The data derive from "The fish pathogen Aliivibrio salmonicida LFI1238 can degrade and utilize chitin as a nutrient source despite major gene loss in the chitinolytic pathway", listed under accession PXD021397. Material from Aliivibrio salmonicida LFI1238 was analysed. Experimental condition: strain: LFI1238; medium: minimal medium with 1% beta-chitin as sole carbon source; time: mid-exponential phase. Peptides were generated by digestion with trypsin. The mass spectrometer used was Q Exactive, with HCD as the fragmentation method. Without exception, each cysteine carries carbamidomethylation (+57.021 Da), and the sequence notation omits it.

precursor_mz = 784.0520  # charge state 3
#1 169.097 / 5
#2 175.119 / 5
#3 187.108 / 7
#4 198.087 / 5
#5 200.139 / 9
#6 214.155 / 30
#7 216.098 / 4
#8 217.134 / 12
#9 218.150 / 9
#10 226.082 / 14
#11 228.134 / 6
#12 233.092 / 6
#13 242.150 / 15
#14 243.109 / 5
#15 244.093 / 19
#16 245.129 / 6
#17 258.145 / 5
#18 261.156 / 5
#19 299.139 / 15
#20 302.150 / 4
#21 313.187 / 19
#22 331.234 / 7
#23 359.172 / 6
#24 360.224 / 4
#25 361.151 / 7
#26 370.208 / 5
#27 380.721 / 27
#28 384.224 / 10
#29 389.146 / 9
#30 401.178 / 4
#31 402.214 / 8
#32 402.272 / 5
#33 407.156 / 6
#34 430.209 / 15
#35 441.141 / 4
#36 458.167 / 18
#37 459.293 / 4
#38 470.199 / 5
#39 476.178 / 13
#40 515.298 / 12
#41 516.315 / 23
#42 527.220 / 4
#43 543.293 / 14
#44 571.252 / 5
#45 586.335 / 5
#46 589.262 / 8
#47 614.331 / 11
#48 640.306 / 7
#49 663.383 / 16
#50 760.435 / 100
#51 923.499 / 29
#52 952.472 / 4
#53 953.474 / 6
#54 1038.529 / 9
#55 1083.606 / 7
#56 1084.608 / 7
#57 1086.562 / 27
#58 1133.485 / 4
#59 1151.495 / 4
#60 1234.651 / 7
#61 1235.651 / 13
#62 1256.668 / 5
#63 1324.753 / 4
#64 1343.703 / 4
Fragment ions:
y_2	218.15
y_3	331.23
y_4	402.27
y_5	459.29
y_6	516.32
y_7	663.38
y_8	760.44
y_8^2	380.72
y_9	923.50
y_10	1086.56
y_12	1256.67
y_13	1343.70
b_2	244.09
b_3	407.16
b_12	1151.50
y_2-H2O	200.14
b_2-H2O	226.08
b_3-H2O	389.15
b_4-H2O	476.18
b_5-H2O	589.26
b_12-H2O	1133.49
a_2	216.10
int. PF-CO	217.13
int. GAL	242.15
int. GGQ	243.11
int. PF	245.13
int. SIG	258.15
int. PFG	302.15
int. GALA	313.19
int. PFGG	359.17
int. PFGGA	430.21
int. PFGGAL	543.29
int. YYPF	571.25
Suggested sequence: ENYSIGTGGQSGIYYPFGGALAK
Est. probability: 99%
Molecular formula: C107H156N26O34; Theoretical neutral mass: 2349.1277 Da; Matched intensity: 65%; Source protein: Immunogenic protein (VSAL_I1229, B6EJP9); Protein's organism: Aliivibrio salmonicida; Observed mass: 2349.134 Da